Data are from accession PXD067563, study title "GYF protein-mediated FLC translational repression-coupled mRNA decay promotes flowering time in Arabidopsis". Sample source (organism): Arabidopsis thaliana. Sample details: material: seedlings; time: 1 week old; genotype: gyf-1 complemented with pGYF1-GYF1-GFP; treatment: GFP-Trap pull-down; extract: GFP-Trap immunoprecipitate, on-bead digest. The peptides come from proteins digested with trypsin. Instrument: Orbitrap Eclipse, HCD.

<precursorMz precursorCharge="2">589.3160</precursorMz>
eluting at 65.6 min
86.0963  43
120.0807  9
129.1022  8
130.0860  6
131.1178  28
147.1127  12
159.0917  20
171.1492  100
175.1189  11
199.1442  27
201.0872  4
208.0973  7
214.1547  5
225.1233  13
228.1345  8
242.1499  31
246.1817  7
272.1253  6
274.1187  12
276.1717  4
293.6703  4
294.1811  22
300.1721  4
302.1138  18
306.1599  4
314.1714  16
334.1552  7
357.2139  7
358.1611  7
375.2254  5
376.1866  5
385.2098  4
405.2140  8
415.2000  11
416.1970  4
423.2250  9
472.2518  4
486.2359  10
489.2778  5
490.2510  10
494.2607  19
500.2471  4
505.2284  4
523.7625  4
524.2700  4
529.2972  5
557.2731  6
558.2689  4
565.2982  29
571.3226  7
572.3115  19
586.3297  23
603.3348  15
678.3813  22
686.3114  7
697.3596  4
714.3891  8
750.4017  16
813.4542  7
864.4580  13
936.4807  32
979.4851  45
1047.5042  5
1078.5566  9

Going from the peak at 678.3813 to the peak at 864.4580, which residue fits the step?
Observed difference: 186.0767. Matching residue: tryptophan (W). Residue mass: 186.0793.

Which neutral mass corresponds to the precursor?
1176.617 Da, calculated as (m/z − 1.00728) × 2.

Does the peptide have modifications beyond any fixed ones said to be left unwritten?
Nope.

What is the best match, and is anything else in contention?
VVDWLAAEFK (high, 99%)

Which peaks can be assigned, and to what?
Imm-L/I at 86.0963 | Imm-F at 120.0807 | y1-H2O at 129.1022 | y1-NH3 at 130.0860 | y1 at 147.1127 | Imm-W at 159.0917 | a2 at 171.1492 | b2 at 199.1442 | int(AE) at 201.0872 | int(AAE) at 272.1253 | int(DW-CO) at 274.1187 | y2-H2O at 276.1717 | y2 at 294.1811 | int(WL) at 300.1721 | int(DW) at 302.1138 | b3 at 314.1714 | int(LAAE) at 385.2098 | y3-H2O at 405.2140 | int(DWL) at 415.2000 | y3 at 423.2250 | a4 at 472.2518 | int(DWLA) at 486.2359 | y8 2+ at 490.2510 | y4 at 494.2607 | b4 at 500.2471 | y5 at 565.2982 | y6 at 678.3813 | y7 at 864.4580 | y8 at 979.4851 | y9 at 1078.5566

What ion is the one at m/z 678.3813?
You are looking at y6 at m/z 678.3813, which corresponds to the last 6 residues (LAAEFK), charge 1+.

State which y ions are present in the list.
y1, y2, y3, y4, y5, y6, y7, y8 and y9.

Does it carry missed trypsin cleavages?
No missed sites.